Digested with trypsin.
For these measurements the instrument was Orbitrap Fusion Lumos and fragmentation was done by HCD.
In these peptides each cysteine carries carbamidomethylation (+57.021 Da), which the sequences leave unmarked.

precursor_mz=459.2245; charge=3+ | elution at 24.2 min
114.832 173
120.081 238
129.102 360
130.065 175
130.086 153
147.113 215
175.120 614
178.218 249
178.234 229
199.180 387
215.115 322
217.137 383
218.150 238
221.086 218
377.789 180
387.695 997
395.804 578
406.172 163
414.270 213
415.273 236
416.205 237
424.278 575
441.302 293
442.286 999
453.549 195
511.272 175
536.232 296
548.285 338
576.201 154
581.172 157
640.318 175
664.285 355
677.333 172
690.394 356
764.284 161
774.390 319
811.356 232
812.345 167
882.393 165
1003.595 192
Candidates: {"KDLHAFQCSNR": "firm, 99%"}
Mods: only the fixed ones
Elemental formula: C57H90N20O18S
Theoretical neutral mass: 1374.6463 Da
Mass error: +3.9 ppm
Backbone bonds with an ion: 5 of 10
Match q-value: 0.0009
Residues whose order the peaks leave open: K1-H4, C8-N10
Assignments:
175.12  y1
536.23  y4
664.29  y5
811.36  y6
882.39  y7
548.29  b5-NH3
453.55  prec-NH3^3
120.08  immonium F